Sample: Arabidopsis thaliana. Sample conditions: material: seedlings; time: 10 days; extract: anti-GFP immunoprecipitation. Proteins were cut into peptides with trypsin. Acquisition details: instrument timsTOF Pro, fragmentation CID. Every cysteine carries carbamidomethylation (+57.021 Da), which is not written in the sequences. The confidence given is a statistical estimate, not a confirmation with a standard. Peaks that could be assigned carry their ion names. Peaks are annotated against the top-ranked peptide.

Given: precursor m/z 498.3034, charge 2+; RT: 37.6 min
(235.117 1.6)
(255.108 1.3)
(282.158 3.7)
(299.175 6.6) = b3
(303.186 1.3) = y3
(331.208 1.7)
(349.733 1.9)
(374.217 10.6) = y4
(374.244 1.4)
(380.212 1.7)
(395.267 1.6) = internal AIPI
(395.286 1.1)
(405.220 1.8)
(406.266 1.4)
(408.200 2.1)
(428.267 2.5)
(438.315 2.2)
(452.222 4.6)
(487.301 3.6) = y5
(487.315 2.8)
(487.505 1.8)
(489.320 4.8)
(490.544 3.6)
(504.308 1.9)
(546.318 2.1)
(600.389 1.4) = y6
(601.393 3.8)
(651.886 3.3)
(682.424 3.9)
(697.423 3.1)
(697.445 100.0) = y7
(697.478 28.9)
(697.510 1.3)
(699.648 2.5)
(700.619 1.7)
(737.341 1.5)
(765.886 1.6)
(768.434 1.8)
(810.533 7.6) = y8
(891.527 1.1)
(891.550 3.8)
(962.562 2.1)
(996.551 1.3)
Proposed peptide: NAIPILAAGR
Confidence: near certain, 99%
Not ruled out: nothing close
Molecular formula: C44H78N14O12
Intensity explained: 55%
Species: Arabidopsis thaliana